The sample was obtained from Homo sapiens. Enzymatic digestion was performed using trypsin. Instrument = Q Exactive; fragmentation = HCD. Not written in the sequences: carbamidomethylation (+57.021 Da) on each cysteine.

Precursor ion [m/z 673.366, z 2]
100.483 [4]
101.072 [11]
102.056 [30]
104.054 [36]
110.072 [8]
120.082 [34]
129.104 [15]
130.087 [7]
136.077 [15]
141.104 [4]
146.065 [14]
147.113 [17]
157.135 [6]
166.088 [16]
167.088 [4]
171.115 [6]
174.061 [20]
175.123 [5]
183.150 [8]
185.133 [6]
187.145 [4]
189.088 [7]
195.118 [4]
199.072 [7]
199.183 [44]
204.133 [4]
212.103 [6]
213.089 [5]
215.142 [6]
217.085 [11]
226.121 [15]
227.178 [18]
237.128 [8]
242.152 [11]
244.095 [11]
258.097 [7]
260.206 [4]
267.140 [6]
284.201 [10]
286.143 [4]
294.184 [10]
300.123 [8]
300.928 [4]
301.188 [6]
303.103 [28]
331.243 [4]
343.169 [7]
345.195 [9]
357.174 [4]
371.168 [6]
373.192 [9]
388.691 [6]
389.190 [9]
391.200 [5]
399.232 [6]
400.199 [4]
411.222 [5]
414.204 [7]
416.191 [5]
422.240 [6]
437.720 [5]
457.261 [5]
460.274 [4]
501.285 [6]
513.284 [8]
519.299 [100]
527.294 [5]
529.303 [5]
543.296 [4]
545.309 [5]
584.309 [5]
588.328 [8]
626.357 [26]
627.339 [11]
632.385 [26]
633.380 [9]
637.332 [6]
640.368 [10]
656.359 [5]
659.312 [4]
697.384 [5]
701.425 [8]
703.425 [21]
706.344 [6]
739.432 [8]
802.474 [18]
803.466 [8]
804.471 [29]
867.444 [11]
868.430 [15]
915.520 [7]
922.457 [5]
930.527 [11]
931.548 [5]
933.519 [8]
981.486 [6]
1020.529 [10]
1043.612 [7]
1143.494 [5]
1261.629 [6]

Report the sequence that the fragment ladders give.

With a charge of 2+, the precursor at m/z 673.366 amounts to 1344.717 Da as a neutral molecule.

From the C-terminus, the y series, with water plus one proton (19.018) as its origin:
y1 147.113: +128.095 = K
y ion 460.274: +313.161 = residues left unassigned
y ion 588.328: +128.054 = Q
y ion 701.425: +113.097 = L/I
y ion 802.474: +101.049 = T
y ion 930.527: +128.053 = Q
y ion 1043.612: +113.085 = L/I
End of the y ladder to MH+: 302.11 = residues left unassigned

b ions: N-terminus first, starting mass one proton (1.007):
b1 174.061: +173.054 = M with the terminal +42.01
b2 303.103: +129.042 = E
b3 416.191: +113.088 = L/I

Result: [+42.0106]-MELQTLQ[gap 313.161]K, incomplete where a mass is shown. L stands for leucine or isoleucine, which have the same mass.

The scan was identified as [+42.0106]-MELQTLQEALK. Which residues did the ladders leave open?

- EAL: calculated 313.164, observed 313.161
Total: 1344.696 Da calculated, 1344.717 Da from the precursor.

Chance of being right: 0.99
Identified fragments:
mz,ion
104.054,imm(M)
102.056,imm(E)
303.103,b2
174.061,b1
802.474,y7
147.113,y1
129.104,y1-H2O
868.430,b7-H2O
146.065,a1
101.072,imm(Q)
930.527,y8
701.425,y6
588.328,y5
1043.612,y9
130.087,y1-NH3
457.261,y8-NH3++
416.191,b3
460.274,y4
Probably co-isolated: IIGLDQVAGMSETALPGAFK [z=3] - b2 227.178, b3 284.201, y2 294.184, y4 422.240, y5 519.299, b6 640.368, y8 804.471